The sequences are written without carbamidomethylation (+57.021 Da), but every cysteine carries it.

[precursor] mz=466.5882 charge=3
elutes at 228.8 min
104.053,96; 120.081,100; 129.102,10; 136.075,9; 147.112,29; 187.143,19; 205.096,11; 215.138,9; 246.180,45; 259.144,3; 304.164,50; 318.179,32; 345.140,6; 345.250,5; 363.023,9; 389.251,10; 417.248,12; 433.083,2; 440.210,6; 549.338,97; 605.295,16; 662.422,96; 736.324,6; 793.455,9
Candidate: LTGADFMLGFVVK (99%)
Elemental formula: C66H104N14O17S
Calculated mass: 1396.7425 Da
Error: +0.2 ppm
Share of listed intensity explained: 95%
Cleavages seen: 7 of 12
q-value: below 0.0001
Species: Pseudomonas putida
Peak annotations: 104.05 (Imm-M); 120.08 (Imm-F); 129.10 (y1-H2O); 147.11 (y1); 187.14 (a2); 205.10 (GF internal); 215.14 (b2); 246.18 (y2); 304.16 (GFV internal); 318.18 (LGF internal); 345.14 (TGAD internal); 345.25 (y3); 417.25 (LGFV internal); 440.21 (b5-H2O); 549.34 (y5); 605.30 (b6); 662.42 (y6); 736.32 (b7); 793.46 (y7)

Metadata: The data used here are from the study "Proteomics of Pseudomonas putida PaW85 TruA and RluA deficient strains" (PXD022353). The sample is from Pseudomonas putida KT2440. Sample details: strain: PaW85 (KT2440 isogenic); material: whole cells; genotype: rluA deletion; medium: M9 glucose + casamino acids; time: mid-log phase. Cleaved with trypsin. MS/MS acquired on LTQ Orbitrap XL.